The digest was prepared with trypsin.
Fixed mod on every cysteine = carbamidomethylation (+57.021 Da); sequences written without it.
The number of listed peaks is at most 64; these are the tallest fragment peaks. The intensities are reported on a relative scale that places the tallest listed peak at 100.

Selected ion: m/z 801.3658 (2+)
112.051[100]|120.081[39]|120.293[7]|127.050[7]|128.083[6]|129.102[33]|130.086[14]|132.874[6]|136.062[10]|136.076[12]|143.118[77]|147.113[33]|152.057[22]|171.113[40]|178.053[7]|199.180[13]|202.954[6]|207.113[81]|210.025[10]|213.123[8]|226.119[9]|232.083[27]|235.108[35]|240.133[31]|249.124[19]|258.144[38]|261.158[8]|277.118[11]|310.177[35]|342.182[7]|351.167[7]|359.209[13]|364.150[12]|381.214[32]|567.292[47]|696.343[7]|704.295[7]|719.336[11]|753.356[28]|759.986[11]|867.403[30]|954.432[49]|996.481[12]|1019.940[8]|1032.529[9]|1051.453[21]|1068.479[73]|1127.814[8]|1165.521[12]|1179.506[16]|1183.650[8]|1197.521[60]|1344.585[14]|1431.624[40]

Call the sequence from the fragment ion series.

Precursor m/z 801.3658, charge 2+, neutral mass 1600.717 Da.

y-ion ladder, read starting at the C-terminus, from H2O plus a proton (19.018):
y1 147.113: +128.095 = K
y2 310.177: +163.064 = Y
y3 381.214: +71.037 = A
y4 567.292: +186.078 = W
y5 696.343: +129.051 = E
y6 753.356: +57.013 = G
y7 867.403: +114.047 = N
y8 954.432: +87.029 = S
y9 1068.479: +114.047 = N
y10 1197.521: +129.042 = E
y11 1344.585: +147.064 = F
y12 1431.624: +87.039 = S
The whole peptide (MH+) lies 170.10 above the last y ion, matching a gap that could be A + V, or G + L/I

Beginning at a proton (1.007), read the b ions from the N-terminus:
b2 171.113: +170.106 = a gap that could be A + V, or G + L/I
b3 258.144: +87.031 = S

Sequence with mass gaps: [170.106]SFENSNGEWAYK.

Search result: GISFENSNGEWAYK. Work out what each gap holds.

170.106 Da is GI, whose residues add up to 170.106.
Its calculated mass is 1600.716 Da, and the precursor gives 1600.717.

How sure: very high, 99%
Ion assignments: immonium F (120.081), y1-H2O (129.102), y1-NH3 (130.086), immonium Y (136.076), a2 (143.118), y1 (147.113), b2 (171.113), internal-SF-CO (207.113), internal-SF (235.108), b3-H2O (240.133), internal-FE-CO (249.124), b3 (258.144), internal-FE (277.118), y2 (310.177), internal-SFE (364.150), y3 (381.214), y4 (567.292), y5 (696.343), y6 (753.356), y7 (867.403), y8 (954.432), y9-NH3 (1051.453), y9 (1068.479), y10-H2O (1179.506), y10 (1197.521), y11 (1344.585), y12 (1431.624)